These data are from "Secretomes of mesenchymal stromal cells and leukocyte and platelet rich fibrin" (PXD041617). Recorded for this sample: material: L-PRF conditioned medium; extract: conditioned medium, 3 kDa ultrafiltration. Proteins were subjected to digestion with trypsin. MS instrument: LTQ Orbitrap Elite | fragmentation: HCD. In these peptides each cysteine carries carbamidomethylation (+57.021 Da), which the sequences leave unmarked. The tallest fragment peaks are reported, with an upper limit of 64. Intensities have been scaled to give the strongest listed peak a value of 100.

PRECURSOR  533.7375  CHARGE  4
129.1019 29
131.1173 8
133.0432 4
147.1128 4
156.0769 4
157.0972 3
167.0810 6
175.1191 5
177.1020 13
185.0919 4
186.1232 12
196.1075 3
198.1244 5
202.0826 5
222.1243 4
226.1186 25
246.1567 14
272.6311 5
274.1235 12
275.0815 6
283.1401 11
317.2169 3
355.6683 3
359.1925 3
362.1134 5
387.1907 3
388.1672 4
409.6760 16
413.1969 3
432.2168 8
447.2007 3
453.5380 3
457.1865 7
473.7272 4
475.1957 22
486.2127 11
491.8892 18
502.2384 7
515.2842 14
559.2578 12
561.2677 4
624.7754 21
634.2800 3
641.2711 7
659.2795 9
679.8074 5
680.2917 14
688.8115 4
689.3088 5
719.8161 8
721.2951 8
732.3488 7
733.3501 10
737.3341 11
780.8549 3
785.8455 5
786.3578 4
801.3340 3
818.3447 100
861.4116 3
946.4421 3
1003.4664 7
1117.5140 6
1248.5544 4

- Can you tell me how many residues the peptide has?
  The peptide has 19 residues.

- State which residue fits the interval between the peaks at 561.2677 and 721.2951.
  The gap is 160.0274, which matches cysteine (C) with carbamidomethylation, residue mass 160.0306.

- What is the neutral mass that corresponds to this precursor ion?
  2130.921 Da, found by subtracting 1.00728 from the m/z and multiplying the difference by 4.

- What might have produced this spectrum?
  1. LCNSPSPQMNGKPCEGEAR [0.99]

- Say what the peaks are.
  y_7	818.3447
internal PQ	226.1186
b_4	475.1957
y_11^2	624.7754
y_13^3	491.8892
y_7^2	409.6760
y_2	246.1567
y_12-NH3^2	680.2917
b_2	274.1235
internal GK	186.1232
y_10^2	559.2578
y_13^2	737.3341
b_6	659.2795
y_6	721.2951
y_4	432.2168
b_6-H2O	641.2711
y_9	1003.4664
b_4-H2O	457.1865
y_9^2	502.2384
internal SP-H2O	167.0810
internal CN	275.0815
y_10	1117.5140
y_1	175.1191
internal CNS	362.1134
internal NS	202.0826
y_12^2 M+1	689.3088
internal PQ-CO	198.1244
y_12-H2O^2	679.8074
y_11	1248.5544
y_12^2	688.8115
y_8^2	473.7272
y_5	561.2677
b_3	388.1672
internal SP	185.0919
immonium C(cam)	133.0432
y_8	946.4421
a_4	447.2007
y_14^2	780.8549
internal SP-CO	157.0972
y_7-NH3	801.3340

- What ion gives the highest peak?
  m/z 818.3447 = y_7; the last 7 residues (PCEGEAR), charge 1+.

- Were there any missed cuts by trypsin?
  Missed sites: 0.